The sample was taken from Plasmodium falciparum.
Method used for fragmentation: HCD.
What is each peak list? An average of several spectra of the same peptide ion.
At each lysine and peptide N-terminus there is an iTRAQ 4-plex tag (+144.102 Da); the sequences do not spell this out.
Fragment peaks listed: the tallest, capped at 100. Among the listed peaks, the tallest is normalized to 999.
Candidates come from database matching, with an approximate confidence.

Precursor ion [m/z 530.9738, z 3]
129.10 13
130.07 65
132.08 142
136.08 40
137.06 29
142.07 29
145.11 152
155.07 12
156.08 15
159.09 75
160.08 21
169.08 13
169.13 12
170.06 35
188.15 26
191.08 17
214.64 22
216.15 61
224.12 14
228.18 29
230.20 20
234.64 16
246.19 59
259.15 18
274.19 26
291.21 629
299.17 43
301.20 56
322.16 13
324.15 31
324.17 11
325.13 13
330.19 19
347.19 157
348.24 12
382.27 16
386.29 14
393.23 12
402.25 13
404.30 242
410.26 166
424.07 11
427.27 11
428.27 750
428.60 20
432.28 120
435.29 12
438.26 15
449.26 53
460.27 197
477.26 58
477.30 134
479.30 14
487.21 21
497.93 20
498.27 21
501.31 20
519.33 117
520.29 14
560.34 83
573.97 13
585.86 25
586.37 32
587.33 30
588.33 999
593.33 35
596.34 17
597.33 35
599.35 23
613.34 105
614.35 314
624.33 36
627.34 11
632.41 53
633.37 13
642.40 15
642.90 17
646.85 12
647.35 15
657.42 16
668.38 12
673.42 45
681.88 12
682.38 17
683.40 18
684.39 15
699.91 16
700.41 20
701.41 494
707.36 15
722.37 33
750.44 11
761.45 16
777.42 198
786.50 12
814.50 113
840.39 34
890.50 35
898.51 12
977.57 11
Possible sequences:
1. AMLQLIYWHK (very strong)
Modifications: only the fixed ones
Chemical formula: C71[13C]6H119N17[15N]2O15S
Explained intensity: 70%
Protein match: Uncharacterized protein PF3D7_1120000 (PF11_0207, Q8IIG7)
Residues: 1013-1022
Order not fixed by the main ion series: none
Assigned peaks: 136.08 immonium Y, 145.11 whole tag, 159.09 immonium W, 188.15 a1, 214.64 y2++, 216.15 b1, 274.19 y1-NH3, 291.21 y1, 299.17 y3-NH3++, 324.15 internal WH, 347.19 b2, 410.26 y2-H2O, 428.27 y2, 432.28 a3, 460.27 b3, 487.21 internal YWH, 560.34 a4, 588.33 b4, 596.34 y3-H2O, 597.33 y3-NH3, 614.35 y3, 673.42 a5, 683.40 b5-H2O, 684.39 b5-NH3, 701.41 b5, 777.42 y4, 786.50 a6, 814.50 b6, 890.50 y5, 977.57 b7